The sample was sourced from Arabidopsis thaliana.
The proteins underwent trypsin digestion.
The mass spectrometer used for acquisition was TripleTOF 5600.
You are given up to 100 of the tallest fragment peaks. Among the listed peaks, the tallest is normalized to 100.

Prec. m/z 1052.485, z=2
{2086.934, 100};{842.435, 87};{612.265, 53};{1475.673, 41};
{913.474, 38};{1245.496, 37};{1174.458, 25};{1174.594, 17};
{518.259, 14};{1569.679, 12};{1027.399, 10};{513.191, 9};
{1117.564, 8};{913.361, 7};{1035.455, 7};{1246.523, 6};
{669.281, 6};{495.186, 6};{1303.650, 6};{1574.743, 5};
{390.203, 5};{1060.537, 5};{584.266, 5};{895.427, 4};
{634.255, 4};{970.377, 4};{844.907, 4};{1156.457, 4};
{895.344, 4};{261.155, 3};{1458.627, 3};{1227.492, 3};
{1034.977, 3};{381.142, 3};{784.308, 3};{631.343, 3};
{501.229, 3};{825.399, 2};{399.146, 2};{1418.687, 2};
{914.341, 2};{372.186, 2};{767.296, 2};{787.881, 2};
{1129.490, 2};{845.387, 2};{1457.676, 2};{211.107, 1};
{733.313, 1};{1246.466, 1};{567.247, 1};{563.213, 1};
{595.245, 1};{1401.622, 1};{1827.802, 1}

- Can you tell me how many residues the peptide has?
  The peptide has 20 residues.

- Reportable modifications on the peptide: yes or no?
  No, nothing to report.

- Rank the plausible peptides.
  QDATNVGDEGGFAPNIQENK (prob. 99%)

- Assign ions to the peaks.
  261.155 is y2 | 372.186 is y3-18 | 390.203 is y3 | 399.146 is b4-17 | 501.229 is y4-17 | 513.191 is b5-17 | 518.259 is y4 | 612.265 is b6-17 | 631.343 is y5 | 669.281 is b7-17 | 784.308 is b8-17 | 787.881 is y15^2 | 825.399 is y7-17 | 842.435 is y7 | 844.907 is y16^2 | 895.427 is y17^2 | 913.361 is b9-17 | 913.474 is y8 | 970.377 is b10-17 | 1027.399 is b11-17 | 1060.537 is y9 | 1117.564 is y10 | 1174.458 is b12-17 | 1174.594 is y11 | 1245.496 is b13-17 | 1303.650 is y12 | 1401.622 is y13-17 | 1457.676 is y14-18 | 1458.627 is y14-17 | 1475.673 is y14 | 1569.679 is b16-17 | 1574.743 is y15